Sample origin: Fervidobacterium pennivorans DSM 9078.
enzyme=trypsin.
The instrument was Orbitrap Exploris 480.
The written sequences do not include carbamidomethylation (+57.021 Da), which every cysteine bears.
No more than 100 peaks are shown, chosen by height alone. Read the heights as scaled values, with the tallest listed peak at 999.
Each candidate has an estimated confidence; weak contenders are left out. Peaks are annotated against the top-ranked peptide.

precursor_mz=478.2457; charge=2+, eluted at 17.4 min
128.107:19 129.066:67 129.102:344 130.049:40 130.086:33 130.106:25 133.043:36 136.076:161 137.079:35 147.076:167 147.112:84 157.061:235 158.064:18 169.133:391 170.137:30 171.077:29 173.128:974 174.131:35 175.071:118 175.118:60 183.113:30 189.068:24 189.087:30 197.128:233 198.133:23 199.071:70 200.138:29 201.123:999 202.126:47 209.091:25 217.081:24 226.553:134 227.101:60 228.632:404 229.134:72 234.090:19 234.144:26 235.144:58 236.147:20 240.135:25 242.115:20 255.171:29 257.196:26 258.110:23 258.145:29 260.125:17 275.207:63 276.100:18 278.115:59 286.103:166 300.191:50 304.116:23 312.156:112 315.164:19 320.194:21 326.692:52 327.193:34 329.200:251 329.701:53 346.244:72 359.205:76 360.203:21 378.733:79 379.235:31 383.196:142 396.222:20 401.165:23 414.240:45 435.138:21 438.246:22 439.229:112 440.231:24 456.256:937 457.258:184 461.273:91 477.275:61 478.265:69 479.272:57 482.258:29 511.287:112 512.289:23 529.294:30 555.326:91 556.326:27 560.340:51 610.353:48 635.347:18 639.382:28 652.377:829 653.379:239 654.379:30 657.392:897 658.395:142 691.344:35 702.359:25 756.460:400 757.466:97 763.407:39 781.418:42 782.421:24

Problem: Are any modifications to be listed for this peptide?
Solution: None to report.

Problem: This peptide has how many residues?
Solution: It contains 9 residues.

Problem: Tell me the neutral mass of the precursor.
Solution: It is 954.477 Da, since (m/z − 1.00728) × 2 gives that value.

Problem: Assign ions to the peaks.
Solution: 147.076 a2, 157.061 b2-H2O, 158.064 b2-H2O iso1, 175.071 b2, 175.118 y1, 228.632 y4^2, 229.134 y4^2 iso1, 286.103 b3-H2O, 304.116 b3, 326.692 y6^2, 327.193 y6^2 iso1, 359.205 y3, 401.165 b4, 438.246 y4-H2O, 439.229 y4-NH3, 440.231 y4-NH3 iso1, 456.256 y4, 457.258 y4 iso1, 478.265 int PVPPS, 555.326 y5, 556.326 y5 iso1, 635.347 y6-NH3, 652.377 y6, 653.379 y6 iso1, 654.379 y6 iso2, 763.407 y7-H2O, 781.418 y7, 782.421 y7 iso1

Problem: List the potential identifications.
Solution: SSEPVPPSR - firm, 99%

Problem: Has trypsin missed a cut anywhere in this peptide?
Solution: Zero missed sites.

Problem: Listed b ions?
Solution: b2, b3 and b4.